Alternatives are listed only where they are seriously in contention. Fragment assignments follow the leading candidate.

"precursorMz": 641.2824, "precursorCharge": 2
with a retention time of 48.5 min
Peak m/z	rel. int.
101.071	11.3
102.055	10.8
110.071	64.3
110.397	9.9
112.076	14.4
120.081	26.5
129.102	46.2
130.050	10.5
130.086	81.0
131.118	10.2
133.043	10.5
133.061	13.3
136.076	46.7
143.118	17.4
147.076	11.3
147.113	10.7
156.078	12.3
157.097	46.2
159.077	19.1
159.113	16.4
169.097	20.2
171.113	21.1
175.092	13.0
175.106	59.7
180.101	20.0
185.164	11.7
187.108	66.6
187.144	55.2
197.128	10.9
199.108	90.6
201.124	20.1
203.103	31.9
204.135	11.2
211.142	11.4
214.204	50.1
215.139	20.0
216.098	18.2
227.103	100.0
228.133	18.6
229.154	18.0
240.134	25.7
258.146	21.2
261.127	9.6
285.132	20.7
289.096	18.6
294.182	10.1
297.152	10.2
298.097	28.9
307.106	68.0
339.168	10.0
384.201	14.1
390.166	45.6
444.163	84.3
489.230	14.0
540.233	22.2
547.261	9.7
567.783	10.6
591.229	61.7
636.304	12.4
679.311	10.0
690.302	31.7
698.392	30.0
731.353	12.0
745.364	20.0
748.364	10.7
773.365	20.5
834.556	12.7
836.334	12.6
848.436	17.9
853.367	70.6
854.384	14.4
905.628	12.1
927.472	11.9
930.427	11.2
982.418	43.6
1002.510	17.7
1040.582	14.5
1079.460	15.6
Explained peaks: y_1 147.076 | y_2 307.106 | y_3 444.163 | y_4 591.229 | y_5 690.302 | y_6 853.367 | y_7 982.418 | y_8 1079.460 | y_8++ 540.233 | b_2 203.103 | y_1-NH3 130.050 | y_2-H2O 289.096 | y_6-NH3 836.334 | a_2 175.106 | VFH internal 384.201 | PEY internal 390.166 | YVFH internal 547.261 | PEYVF internal 636.304 | PEYVFH internal 773.365 | Q immonium 101.071 | E immonium 102.055 | H immonium 110.071 | F immonium 120.081 | C(cam) immonium 133.043 | Y immonium 136.076
Candidate: TTPEYVFHC(cam)Q
Assignment confidence: 99%
Other contenders: none close
Precursor mass error: +0.5 ppm
Matched intensity: 40%
Peptide ends: one end was not made by the enzyme

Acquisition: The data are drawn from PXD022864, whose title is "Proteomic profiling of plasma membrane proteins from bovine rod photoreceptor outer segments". The study's record names Bos taurus and Mus musculus. Experimental condition: material: retina serial section; section number: 2. Peptides were produced with trypsin as the protease. Acquired on Q Exactive HF with HCD.